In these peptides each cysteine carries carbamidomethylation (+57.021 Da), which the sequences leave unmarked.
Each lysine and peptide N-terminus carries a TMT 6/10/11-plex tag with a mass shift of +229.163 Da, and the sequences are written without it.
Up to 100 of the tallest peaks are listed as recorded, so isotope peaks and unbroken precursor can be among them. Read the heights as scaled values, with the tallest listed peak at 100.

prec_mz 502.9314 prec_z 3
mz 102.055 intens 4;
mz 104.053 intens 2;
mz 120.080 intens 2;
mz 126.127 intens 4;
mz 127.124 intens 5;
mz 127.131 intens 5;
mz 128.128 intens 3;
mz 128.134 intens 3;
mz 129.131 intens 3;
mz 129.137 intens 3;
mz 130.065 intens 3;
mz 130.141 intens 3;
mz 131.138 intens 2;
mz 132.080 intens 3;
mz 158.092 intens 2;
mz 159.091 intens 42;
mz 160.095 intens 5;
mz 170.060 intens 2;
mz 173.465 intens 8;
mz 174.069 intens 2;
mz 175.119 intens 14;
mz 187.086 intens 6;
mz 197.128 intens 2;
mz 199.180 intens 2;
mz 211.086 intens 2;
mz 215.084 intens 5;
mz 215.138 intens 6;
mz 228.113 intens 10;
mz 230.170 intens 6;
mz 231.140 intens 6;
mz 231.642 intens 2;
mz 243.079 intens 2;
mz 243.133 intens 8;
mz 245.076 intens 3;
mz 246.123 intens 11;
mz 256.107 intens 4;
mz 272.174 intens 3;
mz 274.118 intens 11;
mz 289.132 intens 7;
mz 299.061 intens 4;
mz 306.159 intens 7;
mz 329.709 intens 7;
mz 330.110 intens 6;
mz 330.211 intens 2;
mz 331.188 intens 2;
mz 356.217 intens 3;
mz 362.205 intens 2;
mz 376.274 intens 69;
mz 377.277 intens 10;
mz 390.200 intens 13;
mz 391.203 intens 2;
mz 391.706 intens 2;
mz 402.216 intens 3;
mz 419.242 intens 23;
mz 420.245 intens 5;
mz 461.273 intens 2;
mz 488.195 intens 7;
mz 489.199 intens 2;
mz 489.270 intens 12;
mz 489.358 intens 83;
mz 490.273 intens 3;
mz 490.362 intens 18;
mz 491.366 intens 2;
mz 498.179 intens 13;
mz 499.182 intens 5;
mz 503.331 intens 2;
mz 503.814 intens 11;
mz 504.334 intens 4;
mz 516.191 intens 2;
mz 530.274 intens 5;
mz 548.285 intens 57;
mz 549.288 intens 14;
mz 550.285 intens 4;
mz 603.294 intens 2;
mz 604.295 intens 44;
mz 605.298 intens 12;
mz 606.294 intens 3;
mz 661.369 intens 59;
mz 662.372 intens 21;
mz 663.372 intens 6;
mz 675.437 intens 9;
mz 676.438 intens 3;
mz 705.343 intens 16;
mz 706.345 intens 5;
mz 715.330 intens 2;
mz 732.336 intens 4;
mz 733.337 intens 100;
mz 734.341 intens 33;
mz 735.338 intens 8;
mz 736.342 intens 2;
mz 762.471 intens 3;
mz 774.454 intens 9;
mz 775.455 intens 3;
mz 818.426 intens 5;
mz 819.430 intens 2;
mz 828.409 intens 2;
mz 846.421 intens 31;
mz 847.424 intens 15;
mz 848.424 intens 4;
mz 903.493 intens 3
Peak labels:
* 175.119 = y1
* 306.159 = y2
* 419.242 = y3
* 548.285 = y4
* 661.369 = y5
* 331.188 = y5 2+
* 774.454 = y6
* 903.493 = y7
* 390.200 = b1
* 489.270 = b2
* 604.295 = b3
* 733.337 = b4
* 846.421 = b5
* 158.092 = y1-NH3
* 289.132 = y2-NH3
* 402.216 = y3-NH3
* 530.274 = y4-H2O
* 715.330 = b4-H2O
* 828.409 = b5-H2O
* 362.205 = a1
* 461.273 = a2
* 705.343 = a4
* 818.426 = a5
* 215.138 = int EI-CO
* 243.133 = int EI
* 245.076 = int DE
* 356.217 = int EII
* 102.055 = immonium E
* 104.053 = immonium M
* 230.170 = whole tag
* 126.127 = tag reporter
* 127.124 = tag reporter
* 127.131 = tag reporter
* 128.128 = tag reporter
* 128.134 = tag reporter
* 129.131 = tag reporter
* 129.137 = tag reporter
* 130.141 = tag reporter
* 131.138 = tag reporter
* 391.203 = b1 isotope
* 420.245 = y3 isotope
* 490.273 = b2 isotope
* 549.288 = y4 isotope
* 605.298 = b3 isotope
* 662.372 = y5 isotope
* 663.372 = y5 2nd isotope
* 706.345 = a4 isotope
* 734.341 = b4 isotope
* 735.338 = b4 2nd isotope
* 736.342 = b4 3rd isotope
* 775.455 = y6 isotope
* 819.430 = a5 isotope
* 847.424 = b5 isotope
* 848.424 = b5 2nd isotope
Match: CVDEIIELMR
Assignment confidence: confident, 99%
Alternatives: none found
Modified residues: only the fixed ones
Calculated mass: 1505.7785 Da
Matched intensity: 60%
Bonds covered: 9 of 9
From protein: enoyl-[acyl-carrier-protein] reductase (CTHT_0013250, G0S1D9)
Order not shown by the fragments: none

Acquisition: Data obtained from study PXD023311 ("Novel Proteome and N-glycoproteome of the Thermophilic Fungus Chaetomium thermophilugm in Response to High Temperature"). Sample species: Thermochaetoides thermophila. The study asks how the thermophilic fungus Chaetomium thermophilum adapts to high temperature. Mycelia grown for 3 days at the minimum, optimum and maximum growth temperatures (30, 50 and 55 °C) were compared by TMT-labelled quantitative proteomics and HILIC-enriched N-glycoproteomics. Sample details: strain: CGMCC 3.17990; material: mycelium; medium: CCM medium; time: 3 days growth; temperature: 30, 50 and 55 °C mixed in one TMT set; fraction: 17. The protease used was trypsin. Fragment spectra were generated by HCD and measured on Q Exactive Plus.